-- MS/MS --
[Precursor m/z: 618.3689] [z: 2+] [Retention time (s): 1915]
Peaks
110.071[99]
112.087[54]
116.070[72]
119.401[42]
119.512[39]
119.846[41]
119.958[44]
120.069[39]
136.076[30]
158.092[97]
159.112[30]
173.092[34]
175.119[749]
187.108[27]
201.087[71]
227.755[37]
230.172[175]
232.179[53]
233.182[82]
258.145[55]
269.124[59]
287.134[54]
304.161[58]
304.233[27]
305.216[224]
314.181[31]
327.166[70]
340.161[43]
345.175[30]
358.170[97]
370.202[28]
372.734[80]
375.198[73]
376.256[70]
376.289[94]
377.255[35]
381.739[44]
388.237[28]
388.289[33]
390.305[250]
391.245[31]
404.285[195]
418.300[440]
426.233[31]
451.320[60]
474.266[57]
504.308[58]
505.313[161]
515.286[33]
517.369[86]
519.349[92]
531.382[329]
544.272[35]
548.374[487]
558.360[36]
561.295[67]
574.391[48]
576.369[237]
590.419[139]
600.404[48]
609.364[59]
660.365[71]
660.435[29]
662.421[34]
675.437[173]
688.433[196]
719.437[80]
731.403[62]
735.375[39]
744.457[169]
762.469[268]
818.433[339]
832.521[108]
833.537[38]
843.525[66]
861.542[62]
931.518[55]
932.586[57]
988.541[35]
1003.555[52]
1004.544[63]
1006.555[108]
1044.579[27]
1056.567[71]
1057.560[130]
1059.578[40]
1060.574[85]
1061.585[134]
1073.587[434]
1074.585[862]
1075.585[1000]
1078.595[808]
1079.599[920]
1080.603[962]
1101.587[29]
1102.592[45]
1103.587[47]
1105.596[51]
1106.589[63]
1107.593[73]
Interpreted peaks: 112.087 imm(R-17), 158.092 y1-17, 175.119 y1, 258.145 internal SAV, 287.134 y2-17, 304.161 y2, 305.216 whole tag, 345.175 internal SAVS, 358.170 y3-17, 375.198 y3, 390.305 a1, 418.300 b1, 474.266 y4, 544.272 y5-17, 548.374 a3, 558.360 b3-18, 561.295 y5, 576.369 b3, 609.364 precursor-18(2+), 660.365 y6, 675.437 b4, 731.403 y7, 744.457 b5-18, 762.469 b5, 818.433 y8, 833.537 a6, 843.525 b6-18, 861.542 b6, 932.586 b7
Likeliest peptide: [TMTpro]-ISAVSVAER, 0.99
Mods: a TMTpro tag on the N-terminus | Precursor error: +2.1 ppm | Cleavages seen: 8 of 8 | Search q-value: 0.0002 | Source protein: ATP-dependent RNA helicase A (DHX9, Q08211) | Protein's organism: Homo sapiens | Precursor neutral mass: 1234.723 Da | Residues the ladder does not order: none

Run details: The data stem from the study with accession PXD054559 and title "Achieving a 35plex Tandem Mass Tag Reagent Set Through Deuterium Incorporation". The sample is from Homo sapiens. The enzyme used for digestion was trypsin. The experiment used HCD for fragmentation.